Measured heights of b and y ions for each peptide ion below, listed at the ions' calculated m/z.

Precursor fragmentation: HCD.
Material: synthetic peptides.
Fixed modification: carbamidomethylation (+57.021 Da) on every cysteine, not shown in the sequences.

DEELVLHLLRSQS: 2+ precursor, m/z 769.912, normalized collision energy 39
• 106.050 | 16 (y1)
• 245.077 | 797 (b2)
• 321.140 | 19 (y3)
• 374.119 | 999 (b3)
• 420.738 | 133 (y7++)
• 477.242 | 94 (y4)
• 487.203 | 291 (b4)
• 526.814 | 10 (y9++)
• 583.356 | 9 (y10++)
• 586.272 | 70 (b5)
• 590.326 | 228 (y5)
• 609.846 | 8 (b10++)
• 699.356 | 18 (b6)
• 703.410 | 336 (y6)
• 836.415 | 21 (b7)
• 840.469 | 452 (y7)
• 949.499 | 13 (b8)
• 953.553 | 433 (y8)
• 1052.621 | 201 (y9)
• 1165.705 | 55 (y10)
• 1294.748 | 15 (y11)

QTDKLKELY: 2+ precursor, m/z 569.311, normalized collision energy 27
• 182.081 | 999 (y1)
• 230.114 | 83 (b2)
• 295.165 | 287 (y2)
• 345.140 | 27 (b3)
• 397.245 | 43 (y6++)
• 422.232 | 75 (b7++)
• 424.208 | 25 (y3)
• 478.774 | 179 (b8++)
• 505.282 | 39 (y8++)
• 552.303 | 290 (y4)
• 586.320 | 99 (b5)
• 665.387 | 110 (y5)
• 793.482 | 109 (y6)
• 843.457 | 79 (b7)
• 908.509 | 156 (y7)
• 1009.556 | 57 (y8)

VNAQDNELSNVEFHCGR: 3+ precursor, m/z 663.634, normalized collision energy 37
• 175.119 | 849 (y1)
• 214.119 | 909 (b2)
• 232.140 | 274 (y2)
• 265.119 | 109 (y4++)
• 285.156 | 363 (b3)
• 392.171 | 604 (y3)
• 452.708 | 103 (y7++)
• 529.230 | 632 (y4)
• 553.246 | 207 (y9++)
• 609.788 | 106 (y10++)
• 676.298 | 839 (y5)
• 805.341 | 999 (y6)
• 904.409 | 384 (y7)
• 1018.452 | 422 (y8)
• 1105.484 | 903 (y9)
• 1218.568 | 260 (y10)
• 1461.654 | 122 (y12)

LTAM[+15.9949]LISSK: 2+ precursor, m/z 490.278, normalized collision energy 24
• 147.113 | 38 (y1)
• 215.139 | 410 (b2)
• 234.145 | 46 (y2)
• 286.176 | 8 (b3)
• 321.177 | 257 (y3)
• 347.694 | 21 (y6++)
• 383.212 | 218 (y7++)
• 433.212 | 49 (b4)
• 433.736 | 193 (y8++)
• 434.261 | 108 (y4)
• 546.296 | 69 (b5)
• 547.345 | 127 (y5)
• 659.380 | 46 (b6)
• 694.380 | 203 (y6)
• 746.412 | 8 (b7)
• 765.417 | 999 (y7)
• 866.465 | 459 (y8)

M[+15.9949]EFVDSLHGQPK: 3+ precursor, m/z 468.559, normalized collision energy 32
• 147.113 | 405 (y1)
• 244.166 | 999 (y2)
• 277.085 | 170 (b2)
• 283.656 | 670 (y5++)
• 372.224 | 186 (y3)
• 383.714 | 474 (y7++)
• 424.154 | 137 (b3)
• 429.246 | 765 (y4)
• 441.227 | 916 (y8++)
• 490.762 | 781 (y9++)
• 564.296 | 410 (y10++)
• 566.305 | 793 (y5)
• 628.817 | 78 (y11++)
• 766.421 | 270 (y7)
• 881.448 | 660 (y8)
• 980.516 | 107 (y9)

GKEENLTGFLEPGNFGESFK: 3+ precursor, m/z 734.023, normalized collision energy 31
• 147.113 | 51 (y1)
• 186.124 | 48 (b2)
• 294.181 | 42 (y2)
• 315.166 | 17 (b3)
• 381.213 | 93 (y3)
• 415.206 | 9 (b8++)
• 444.209 | 24 (b4)
• 488.740 | 18 (b9++)
• 491.735 | 684 (y9++)
• 510.256 | 37 (y4)
• 545.282 | 17 (b10++)
• 556.256 | 10 (y10++)
• 558.252 | 34 (b5)
• 567.277 | 186 (y5)
• 609.804 | 10 (b11++)
• 671.336 | 54 (b6)
• 714.346 | 114 (y6)
• 772.384 | 46 (b7)
• 828.389 | 99 (y7)
• 829.405 | 150 (b8)
• 885.410 | 252 (y8)
• 976.473 | 255 (b9)
• 982.463 | 999 (y9)
• 1089.557 | 122 (b10)
• 1111.505 | 86 (y10)
• 1218.600 | 102 (b11)
• 1224.589 | 24 (y11)
• 1428.679 | 6 (y13)

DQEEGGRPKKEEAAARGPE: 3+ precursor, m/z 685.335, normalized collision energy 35
• 148.060 | 11 (y1)
• 244.093 | 663 (b2)
• 245.113 | 40 (y2)
• 302.135 | 41 (y3)
• 373.135 | 176 (b3)
• 458.236 | 27 (y4)
• 502.178 | 23 (b4)
• 529.267 | 203 (y10++)
• 529.273 | 203 (y5)
• 563.286 | 96 (b10++)
• 593.315 | 9 (y11++)
• 600.310 | 168 (y6)
• 627.807 | 108 (b11++)
• 641.841 | 84 (y12++)
• 671.347 | 259 (y7)
• 692.329 | 67 (b12++)
• 719.892 | 31 (y13++)
• 727.847 | 40 (b13++)
• 748.402 | 93 (y14++)
• 763.366 | 17 (b14++)
• 772.322 | 56 (b7)
• 776.913 | 788 (y15++)
• 798.884 | 10 (b15++)
• 800.390 | 230 (y8)
• 841.434 | 768 (y16++)
• 876.935 | 21 (b16++)
• 905.446 | 17 (b17++)
• 905.956 | 999 (y17++)
• 929.432 | 200 (y9)
• 997.470 | 44 (b9)
• 1057.527 | 37 (y10)
• 1125.565 | 10 (b10)
• 1282.675 | 30 (y12)

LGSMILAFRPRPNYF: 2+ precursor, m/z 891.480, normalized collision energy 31
• 166.086 | 32 (y1)
• 171.113 | 100 (b2)
• 258.145 | 505 (b3)
• 329.150 | 62 (y2)
• 389.185 | 663 (b4)
• 502.269 | 387 (b5)
• 540.245 | 242 (y4)
• 548.788 | 59 (y8++)
• 584.307 | 74 (y9++)
• 615.353 | 94 (b6)
• 621.861 | 619 (b11++)
• 640.849 | 105 (y10++)
• 686.391 | 60 (b7)
• 696.346 | 28 (y5)
• 697.391 | 99 (y11++)
• 727.408 | 250 (b13++)
• 762.911 | 120 (y12++)
• 793.399 | 999 (y6)
• 806.427 | 117 (y13++)
• 808.940 | 333 (b14++)
• 833.459 | 46 (b8)
• 834.938 | 106 (y14++)
• 949.500 | 54 (y7)
• 989.560 | 453 (b9)
• 1096.569 | 92 (y8)
• 1167.606 | 115 (y9)
• 1242.714 | 103 (b11)
• 1280.690 | 144 (y10)
• 1393.774 | 36 (y11)

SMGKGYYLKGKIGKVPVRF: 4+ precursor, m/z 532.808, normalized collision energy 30
• 166.086 | 249 (y1)
• 219.080 | 85 (b2)
• 259.658 | 270 (y4++)
• 276.101 | 17 (b3)
• 309.192 | 38 (y5++)
• 373.240 | 12 (y6++)
• 401.750 | 14 (y7++)
• 410.268 | 19 (y11+++)
• 421.256 | 53 (y3)
• 447.962 | 22 (y12+++)
• 458.292 | 21 (y8++)
• 504.618 | 170 (b14+++)
• 518.309 | 999 (y4)
• 537.641 | 403 (b15+++)
• 550.851 | 163 (y10++)
• 575.679 | 97 (y15+++)
• 614.898 | 175 (y11++)
• 617.377 | 138 (y5)
• 618.377 | 92 (y16+++)
• 624.281 | 44 (b6)
• 637.384 | 596 (y17+++)
• 663.866 | 36 (b12++)
• 671.440 | 62 (y12++)
• 681.064 | 52 (y18+++)
• 692.376 | 108 (b13++)
• 745.472 | 19 (y6)
• 752.972 | 38 (y13++)
• 756.424 | 80 (b14++)
• 787.344 | 70 (b7)
• 802.493 | 45 (y7)
• 805.958 | 40 (b15++)
• 834.503 | 22 (y14++)
• 863.014 | 70 (y15++)
• 900.428 | 40 (b8)

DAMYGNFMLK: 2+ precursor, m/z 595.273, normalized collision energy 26
• 147.113 | 70 (y1)
• 187.071 | 292 (b2)
• 260.197 | 41 (y2)
• 318.112 | 245 (b3)
• 391.237 | 44 (y3)
• 436.720 | 38 (y7++)
• 502.241 | 185 (y8++)
• 652.349 | 39 (y5)
• 709.370 | 683 (y6)
• 872.433 | 999 (y7)
• 1003.474 | 275 (y8)

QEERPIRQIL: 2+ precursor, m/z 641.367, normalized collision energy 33
• 132.102 | 418 (y1)
• 448.295 | 528 (y7++)
• 455.249 | 472 (b7++)
• 512.817 | 999 (y8++)
• 519.278 | 171 (b8++)
• 543.252 | 124 (b4)
• 575.820 | 231 (b9++)
• 640.305 | 138 (b5)
• 739.482 | 674 (y6)